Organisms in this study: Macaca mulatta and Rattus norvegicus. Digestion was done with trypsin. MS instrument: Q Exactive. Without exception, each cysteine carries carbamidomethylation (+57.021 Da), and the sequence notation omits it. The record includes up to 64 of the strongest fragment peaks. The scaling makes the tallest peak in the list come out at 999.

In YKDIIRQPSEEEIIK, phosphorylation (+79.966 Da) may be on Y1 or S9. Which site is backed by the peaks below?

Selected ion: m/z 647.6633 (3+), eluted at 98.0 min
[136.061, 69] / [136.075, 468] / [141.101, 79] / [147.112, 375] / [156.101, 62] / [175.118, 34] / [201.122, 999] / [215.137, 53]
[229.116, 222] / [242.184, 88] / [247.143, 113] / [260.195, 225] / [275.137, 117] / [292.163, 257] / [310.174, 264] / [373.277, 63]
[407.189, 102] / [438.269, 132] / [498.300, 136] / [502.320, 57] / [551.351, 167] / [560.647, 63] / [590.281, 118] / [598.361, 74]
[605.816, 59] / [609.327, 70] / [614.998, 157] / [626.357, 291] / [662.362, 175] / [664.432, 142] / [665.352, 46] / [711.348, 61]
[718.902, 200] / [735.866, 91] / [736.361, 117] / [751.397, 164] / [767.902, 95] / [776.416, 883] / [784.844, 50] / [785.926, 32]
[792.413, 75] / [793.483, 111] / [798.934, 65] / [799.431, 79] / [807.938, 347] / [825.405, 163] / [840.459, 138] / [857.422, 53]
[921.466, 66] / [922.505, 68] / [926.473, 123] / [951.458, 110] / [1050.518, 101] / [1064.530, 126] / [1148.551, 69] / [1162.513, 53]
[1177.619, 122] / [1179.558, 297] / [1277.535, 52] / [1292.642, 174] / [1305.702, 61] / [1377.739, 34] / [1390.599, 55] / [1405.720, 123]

The answer is S9, corresponding to YKDIIRQPS[Phospho]EEEIIK. Placement on S9 fits b_2 at 292.163, b_3 at 407.189 and y_13^2+ at 825.405; placement on Y1 does not.

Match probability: 0.99
Assignments: 136.075 imm(Y), 147.112 y_1, 201.122 DI-CO internal, 229.116 DI internal, 242.184 y_2-H2O, 260.195 y_2, 275.137 b_2-NH3, 292.163 b_2, 373.277 y_3, 407.189 b_3, 498.300 DIIR internal, 502.320 y_4, 605.816 y_10-H3PO4^2+, 614.998 precursor-H3PO4^3+, 662.362 y_11-H3PO4^2+, 711.348 y_11^2+, 718.902 y_12-H3PO4^2+, 735.866 b_12-H3PO4^2+, 736.361 b_12-H3PO4^2+ iso1, 776.416 y_13-H3PO4^2+, 784.844 b_12^2+, 825.405 y_13^2+, 840.459 y_14-H3PO4^2+, 926.473 y_8-H3PO4